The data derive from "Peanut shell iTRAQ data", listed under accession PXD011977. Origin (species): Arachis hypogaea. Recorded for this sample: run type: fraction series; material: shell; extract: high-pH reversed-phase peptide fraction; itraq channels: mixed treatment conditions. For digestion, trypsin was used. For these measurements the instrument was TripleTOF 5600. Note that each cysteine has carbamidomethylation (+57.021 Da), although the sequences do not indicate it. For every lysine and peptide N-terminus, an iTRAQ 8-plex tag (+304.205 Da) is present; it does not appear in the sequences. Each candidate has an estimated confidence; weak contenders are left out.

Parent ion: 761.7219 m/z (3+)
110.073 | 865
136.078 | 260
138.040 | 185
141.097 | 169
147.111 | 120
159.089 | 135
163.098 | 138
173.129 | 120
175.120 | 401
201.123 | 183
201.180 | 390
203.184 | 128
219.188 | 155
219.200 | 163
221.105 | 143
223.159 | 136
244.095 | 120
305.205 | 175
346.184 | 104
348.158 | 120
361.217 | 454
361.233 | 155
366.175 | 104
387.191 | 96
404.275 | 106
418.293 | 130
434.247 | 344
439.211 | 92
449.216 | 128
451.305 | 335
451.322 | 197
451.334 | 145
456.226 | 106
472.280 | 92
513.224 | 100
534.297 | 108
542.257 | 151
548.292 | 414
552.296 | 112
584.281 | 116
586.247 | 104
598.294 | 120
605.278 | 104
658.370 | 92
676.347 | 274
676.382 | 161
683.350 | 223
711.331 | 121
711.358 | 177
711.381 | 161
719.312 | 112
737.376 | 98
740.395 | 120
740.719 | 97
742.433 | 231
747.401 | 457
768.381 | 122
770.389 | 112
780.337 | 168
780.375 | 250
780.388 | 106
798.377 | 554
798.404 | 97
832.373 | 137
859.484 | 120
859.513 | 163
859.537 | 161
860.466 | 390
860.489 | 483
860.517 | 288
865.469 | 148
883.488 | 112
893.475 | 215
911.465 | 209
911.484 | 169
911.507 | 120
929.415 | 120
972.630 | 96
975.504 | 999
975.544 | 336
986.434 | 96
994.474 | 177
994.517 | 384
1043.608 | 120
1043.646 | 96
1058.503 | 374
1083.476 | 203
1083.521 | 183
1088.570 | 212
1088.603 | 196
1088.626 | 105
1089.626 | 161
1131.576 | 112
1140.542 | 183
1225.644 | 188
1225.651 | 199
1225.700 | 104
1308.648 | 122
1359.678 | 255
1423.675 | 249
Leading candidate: ENYSIM[+15.9949]HLDLASLDSVR
Estimated probability: 0.99
Modifications: oxidation on M6; Precursor mass error: -3.5 ppm; Backbone bonds with an ion: 12 of 16; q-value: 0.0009; Measured neutral mass: 2282.144 Da; Residues the ladder does not order: A11-D14, S15-V16
Assignments: y9 at 975.504, imm. H at 110.073, y8 at 860.489, y7 at 747.401, y3 at 361.217, b2 at 548.292, y1 at 175.120, b6-CH4SO at 994.517, b6 at 1058.503, b1 at 434.247, imm. Y at 136.078, b9-CH4SO at 1359.678, b9 at 1423.675, b5-H2O at 893.475, y11 at 1225.651, y10 at 1088.603, b3 at 711.358, b5 at 911.484, b8 at 1308.648, internal-SIM[+15.9949] at 348.158, b7^2 at 598.294, b7-CH4SO at 1131.576, b4-H2O at 780.388, internal-HLD at 366.175, b4 at 798.404